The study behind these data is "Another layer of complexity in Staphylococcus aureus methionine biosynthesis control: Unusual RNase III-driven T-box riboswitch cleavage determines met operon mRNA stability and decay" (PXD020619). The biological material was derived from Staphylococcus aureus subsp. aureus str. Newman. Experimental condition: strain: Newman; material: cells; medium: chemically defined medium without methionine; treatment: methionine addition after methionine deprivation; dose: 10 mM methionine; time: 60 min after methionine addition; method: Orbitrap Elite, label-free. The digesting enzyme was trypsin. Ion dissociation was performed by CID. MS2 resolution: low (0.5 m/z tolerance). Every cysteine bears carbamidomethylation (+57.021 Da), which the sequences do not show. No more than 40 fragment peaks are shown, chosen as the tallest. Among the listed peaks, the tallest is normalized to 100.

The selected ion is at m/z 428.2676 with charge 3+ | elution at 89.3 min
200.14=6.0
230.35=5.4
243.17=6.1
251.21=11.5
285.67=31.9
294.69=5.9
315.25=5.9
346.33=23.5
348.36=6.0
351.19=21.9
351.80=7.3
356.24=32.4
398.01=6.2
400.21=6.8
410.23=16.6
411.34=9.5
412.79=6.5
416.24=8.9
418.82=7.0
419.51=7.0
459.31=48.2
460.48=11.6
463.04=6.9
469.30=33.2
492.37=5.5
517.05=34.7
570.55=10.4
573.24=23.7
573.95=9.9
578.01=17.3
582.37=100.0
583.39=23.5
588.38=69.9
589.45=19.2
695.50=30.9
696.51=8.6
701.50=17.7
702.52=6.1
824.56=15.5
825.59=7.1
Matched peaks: 346.33 = y3 +AKK | 459.31 = y4 +L | 230.35 = y4²⁺ | 588.38 = y5 +E | 294.69 = y5²⁺ | 701.50 = y6 +L | 351.19 = y6²⁺ | 517.05 = y9²⁺ +FAL | 573.24 = y10²⁺ +L | 251.21 = b2 +HL | 582.37 = b5 +FAL | 695.50 = b6 +L | 348.36 = b6²⁺ | 824.56 = b7 +E | 412.79 = b7²⁺ | 469.30 = b4 or b8²⁺ | 460.48 = y4 13C | 583.39 = b5 13C | 589.45 = y5 13C | 696.51 = b6 13C | 702.52 = y6 13C | 825.59 = b7 13C
Suggested sequence: HLFALLELAKK
How sure: 0.99
Not ruled out: none
Elemental formula: C62H103N15O14; Backbone bonds with an ion: 6 of 10; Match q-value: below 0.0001; Protein match: 2,3-bisphosphoglycerate-independent phosphoglycerate mutase (gpmI, P64269); Residues: 128-138; Organism: Staphylococcus aureus; Residues the ladder does not order: F3-L5, A9-K11